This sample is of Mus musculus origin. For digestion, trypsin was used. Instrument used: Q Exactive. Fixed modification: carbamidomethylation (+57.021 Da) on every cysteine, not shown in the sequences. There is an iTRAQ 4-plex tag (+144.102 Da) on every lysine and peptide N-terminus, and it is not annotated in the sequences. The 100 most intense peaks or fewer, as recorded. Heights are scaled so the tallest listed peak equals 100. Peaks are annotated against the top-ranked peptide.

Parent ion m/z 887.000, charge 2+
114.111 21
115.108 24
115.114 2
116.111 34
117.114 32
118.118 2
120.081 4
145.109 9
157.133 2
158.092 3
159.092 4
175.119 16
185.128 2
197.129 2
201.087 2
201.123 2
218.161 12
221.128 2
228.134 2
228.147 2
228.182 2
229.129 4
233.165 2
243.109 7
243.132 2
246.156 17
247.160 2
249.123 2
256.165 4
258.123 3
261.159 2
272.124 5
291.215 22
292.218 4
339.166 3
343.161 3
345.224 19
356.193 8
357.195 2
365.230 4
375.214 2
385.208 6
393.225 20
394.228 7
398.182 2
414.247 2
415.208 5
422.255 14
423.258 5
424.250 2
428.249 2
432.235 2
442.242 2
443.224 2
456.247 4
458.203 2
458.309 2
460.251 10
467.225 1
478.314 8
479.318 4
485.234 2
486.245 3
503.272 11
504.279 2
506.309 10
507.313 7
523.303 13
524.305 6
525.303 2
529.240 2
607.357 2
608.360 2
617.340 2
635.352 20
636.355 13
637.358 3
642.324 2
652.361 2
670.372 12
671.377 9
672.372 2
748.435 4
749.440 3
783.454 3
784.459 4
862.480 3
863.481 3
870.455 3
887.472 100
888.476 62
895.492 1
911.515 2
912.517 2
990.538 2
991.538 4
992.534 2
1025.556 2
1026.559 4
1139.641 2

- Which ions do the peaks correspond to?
  * 291.215 = y1
* 422.255 = y2
* 523.303 = y3
* 670.372 = y4
* 783.454 = y5
* 911.515 = y6
* 1025.556 = y7
* 246.156 = b1
* 393.225 = b2
* 506.309 = b3
* 635.352 = b4
* 748.435 = b5
* 862.480 = b6
* 990.538 = b7
* 652.361 = y4-H2O
* 375.214 = b2-H2O
* 617.340 = b4-H2O
* 218.161 = a1
* 365.230 = a2
* 478.314 = a3
* 607.357 = a4
* 221.128 = int. FT-CO
* 228.134 = int. IN
* 233.165 = int. FI-CO
* 243.109 = int. NQ
* 243.132 = int. IE
* 249.123 = int. FT
* 261.159 = int. FI
* 356.193 = int. INQ
* 485.234 = int. EINQ
* 120.081 = immonium F
* 145.109 = whole tag
* 114.111 = tag reporter
* 115.108 = tag reporter
* 115.114 = tag reporter
* 116.111 = tag reporter
* 117.114 = tag reporter
* 118.118 = tag reporter+i
* 247.160 = b1+i
* 292.218 = y1+i
* 357.195 = int. INQ+i
* 394.228 = b2+i
* 423.258 = y2+i
* 479.318 = a3+i
* 507.313 = b3+i
* 524.305 = y3+i
* 608.360 = a4+i
* 636.355 = b4+i
* 637.358 = b4+2i
* 671.377 = y4+i
* 749.440 = b5+i
* 863.481 = b6+i

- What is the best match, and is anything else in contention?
  TFIEINQIFTMK
Confidence in the match: 0.99

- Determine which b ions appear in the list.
  b1, b2, b3, b4, b5, b6 and b7.

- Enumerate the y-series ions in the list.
  y1, y2, y3, y4, y5, y6 and y7.

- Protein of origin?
  Solute carrier family 2, facilitated glucose transporter member 5 (Slc2a5, Q9WV38), residues 466 to 477.